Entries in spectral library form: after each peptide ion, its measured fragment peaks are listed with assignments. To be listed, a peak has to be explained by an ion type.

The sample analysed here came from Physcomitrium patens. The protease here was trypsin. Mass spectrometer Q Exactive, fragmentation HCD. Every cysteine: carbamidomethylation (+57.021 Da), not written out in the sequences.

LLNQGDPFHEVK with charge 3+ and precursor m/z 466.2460
110.071 172 imm. H
120.081 450 imm. F
129.102 267 y1-H2O
130.087 257 y1-NH3
147.113 288 y1
199.180 999 a2
227.175 249 b2
243.108 205 NQ internal
246.180 117 y2
248.130 119 y4-NH3(2+)
267.108 129 HE internal
378.709 388 y6(2+)
512.285 174 y4
520.247 240 y9-NH3(2+)
585.782 125 y10(2+)
756.406 557 y6
928.449 223 y8
Reliability: near certain

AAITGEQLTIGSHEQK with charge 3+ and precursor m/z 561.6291
101.071 367 imm. Q
102.055 136 imm. E
115.087 769 a2
129.102 181 y1-H2O
143.082 569 b2
147.112 201 y1
157.133 290 AI-CO internal
159.076 322 TG internal
185.129 141 AI internal
187.071 280 GE internal
187.144 389 IT-CO internal
197.128 142 IT-H2O internal
215.139 476 IT internal
256.164 180 b3
275.171 255 y2
288.117 292 TGE internal
315.129 228 GEQ internal
663.835 309 y12(2+)
685.327 999 y6
704.855 164 b14(2+)
714.359 512 y13(2+)
798.407 387 y7
899.456 959 y8
1012.536 442 y9
Reliability: near certain

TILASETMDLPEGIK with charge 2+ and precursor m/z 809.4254
147.113 63 y1
157.133 103 LA-CO internal
185.128 102 LA internal
187.144 999 a2
197.129 64 b2-H2O
215.139 828 b2
217.083 48 SE internal
272.161 67 LAS internal
284.125 59 PEG internal
317.217 89 y3
328.224 242 b3
389.165 52 ASET internal
399.260 50 b4
468.283 45 b5-H2O
543.312 583 y5
656.401 123 y6
771.423 122 y7
902.466 137 y8
1003.518 259 y9
1132.564 99 y10
1219.595 317 y11
1290.641 266 y12
1403.719 178 y13
Reliability: near certain